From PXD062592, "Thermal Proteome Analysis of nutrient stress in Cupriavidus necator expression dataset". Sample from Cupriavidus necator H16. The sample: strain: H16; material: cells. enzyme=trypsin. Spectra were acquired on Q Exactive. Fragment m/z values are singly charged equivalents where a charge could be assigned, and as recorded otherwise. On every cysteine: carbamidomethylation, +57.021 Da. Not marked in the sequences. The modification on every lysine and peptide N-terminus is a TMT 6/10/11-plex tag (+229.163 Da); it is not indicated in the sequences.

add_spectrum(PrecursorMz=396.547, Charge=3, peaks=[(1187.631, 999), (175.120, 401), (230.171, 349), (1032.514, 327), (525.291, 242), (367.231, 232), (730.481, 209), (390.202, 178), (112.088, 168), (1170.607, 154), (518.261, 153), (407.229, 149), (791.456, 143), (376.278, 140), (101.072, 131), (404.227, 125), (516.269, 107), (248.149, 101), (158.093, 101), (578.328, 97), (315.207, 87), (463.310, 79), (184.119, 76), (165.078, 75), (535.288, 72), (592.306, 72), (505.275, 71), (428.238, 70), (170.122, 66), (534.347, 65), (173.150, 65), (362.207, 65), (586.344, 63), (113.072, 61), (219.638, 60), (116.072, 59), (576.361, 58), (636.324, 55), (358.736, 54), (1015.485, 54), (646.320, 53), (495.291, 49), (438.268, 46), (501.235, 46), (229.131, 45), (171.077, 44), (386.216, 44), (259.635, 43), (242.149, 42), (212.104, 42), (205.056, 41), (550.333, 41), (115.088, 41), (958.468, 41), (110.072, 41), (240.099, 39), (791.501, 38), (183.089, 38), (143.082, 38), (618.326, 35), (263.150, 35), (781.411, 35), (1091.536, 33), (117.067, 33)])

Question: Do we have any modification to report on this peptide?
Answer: The answer is no.

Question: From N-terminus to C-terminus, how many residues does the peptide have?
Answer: It contains 10 residues.

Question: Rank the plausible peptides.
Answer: {"HAGTSTGTAR": 0.90}

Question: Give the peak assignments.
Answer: imm H at 110.072 | imm R-NH3 at 112.088 | y1-NH3 at 158.093 | y1 at 175.120 | b1^2+ at 184.119 | b2^2+ at 219.638 | y2-NH3 at 229.131 | whole tag at 230.171 | b3^2+ at 248.149 | b1 at 367.231 | y4-H2O at 386.216 | y4 at 404.227 | b2 at 438.268 | b3 at 495.291 | y5 at 505.275 | b4-H2O at 578.328 | y6 at 592.306 | precursor at 1187.631

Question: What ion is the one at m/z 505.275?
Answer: That peak, m/z 505.275, is y5: the last 5 residues (TGTAR), charge 1+.

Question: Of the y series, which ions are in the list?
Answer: y1, y4, y5 and y6.